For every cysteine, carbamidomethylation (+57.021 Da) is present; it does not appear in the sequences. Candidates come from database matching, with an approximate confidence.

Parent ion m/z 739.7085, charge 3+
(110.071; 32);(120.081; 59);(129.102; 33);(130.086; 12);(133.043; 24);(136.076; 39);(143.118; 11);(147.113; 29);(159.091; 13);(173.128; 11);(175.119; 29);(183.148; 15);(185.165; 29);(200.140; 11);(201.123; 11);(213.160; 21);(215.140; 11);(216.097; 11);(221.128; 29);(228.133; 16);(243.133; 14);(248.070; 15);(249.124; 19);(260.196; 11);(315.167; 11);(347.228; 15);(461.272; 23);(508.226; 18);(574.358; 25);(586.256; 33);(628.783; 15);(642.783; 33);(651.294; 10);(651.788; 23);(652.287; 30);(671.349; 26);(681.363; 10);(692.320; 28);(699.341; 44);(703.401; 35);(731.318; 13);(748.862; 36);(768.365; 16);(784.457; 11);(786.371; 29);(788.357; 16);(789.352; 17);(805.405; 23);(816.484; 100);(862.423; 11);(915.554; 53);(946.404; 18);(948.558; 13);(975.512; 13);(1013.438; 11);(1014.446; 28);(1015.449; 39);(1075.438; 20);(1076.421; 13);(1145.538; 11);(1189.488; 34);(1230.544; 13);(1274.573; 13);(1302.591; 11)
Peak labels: 147.113 -> y1 +K; 260.196 -> y2 +L; 347.228 -> y3 +S; 461.272 -> y4 +N; 574.358 -> y5 +I; 703.401 -> y6 +E; 816.484 -> y7 +L; 915.554 -> y8 +V; 586.256 -> b5; 699.341 -> b6 +I; 786.371 -> b7 +S; 946.404 -> b8 +C; 1075.438 -> b9 +E; 1189.488 -> b10 +N; 1302.591 -> b11 +L; 651.788 -> b11++; 129.102 -> y1-H2O; 130.086 -> y1-NH3; 768.365 -> b7-H2O; 642.783 -> b11-H2O++; 692.320 -> b12-H2O++; 748.862 -> b13-H2O++; 671.349 -> a6; 1274.573 -> a11; 173.128 -> internal IS-CO; 185.165 -> internal LV-CO; 200.140 -> internal NI-CO; 201.123 -> internal IS; 213.160 -> internal LV; 215.140 -> internal LE-CO; 228.133 -> internal NI; 243.133 -> internal LE; 248.070 -> internal SC; 315.167 -> internal NIS; 133.043 -> immonium C(cam); 652.287 -> b11++ M+1
Ranking: {"GREENISCENLVLEINSLK": "99%"}
PTMs: only the fixed ones | Calculated mass: 2216.1107 Da | Error: -3.2 ppm | Matched intensity: 63% | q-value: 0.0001 | Source protein: Translation initiation factor eIF2B subunit epsilon (Eif2b5, Q8CHW4) | Taxon: Mus musculus

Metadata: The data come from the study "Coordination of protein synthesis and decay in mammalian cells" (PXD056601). Sample organism: Mus musculus. FASP digestion (TCEP reduction, iodoacetamide alkylation, trypsin/LysC), C18 StageTip desalting; nanoLC on 50 cm C18 column, 150 min gradient, Orbitrap Exploris 480, data-dependent HCD acquisition, label-free quantification. The proteins were cleaved with trypsin. The measurements used Orbitrap Exploris 480 as the mass spectrometer and HCD for fragmentation.